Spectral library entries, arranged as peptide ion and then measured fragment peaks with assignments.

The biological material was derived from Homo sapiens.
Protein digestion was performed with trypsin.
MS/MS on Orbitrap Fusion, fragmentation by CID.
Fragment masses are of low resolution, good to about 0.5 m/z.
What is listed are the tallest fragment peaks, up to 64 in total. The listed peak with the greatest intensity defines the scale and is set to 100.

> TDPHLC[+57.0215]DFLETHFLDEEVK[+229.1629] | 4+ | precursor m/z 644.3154
238.2 6
374.1 4
375.2 5
376.3 92 y1+
377.2 12 y1+ iso1
415.8 5
444.9 4
457.6 9
458.3 4
475.3 32 y2+
476.3 7 y2+ iso1
491.3 3
509.4 4
550.4 7 b9++
570.0 3
578.1 4
579.3 4
603.3 3
604.4 5 y3+
614.4 7
615.3 3
626.2 10
626.9 15
628.7 4
630.8 3
632.6 5
633.4 4
635.6 25
636.3 4
638.4 4
657.5 9
658.2 5
670.9 3
674.4 5
691.4 10
692.2 3
695.0 10
700.9 61 b17+++
701.7 4
710.4 5
714.2 4
718.8 5
724.6 11
727.8 4
729.4 4
730.7 4
733.9 79 b12++ or b18+++
778.2 3
779.1 3
787.0 5
864.1 25 b14++
864.9 9
878.3 3
914.5 5
921.6 15 b15++
922.4 3
942.6 5
986.1 28 b16++
987.0 8
1017.5 4
1041.5 9 b17-H2O++
1042.4 4
1050.6 100 b17++
1051.4 35
Assignment confidence: 99%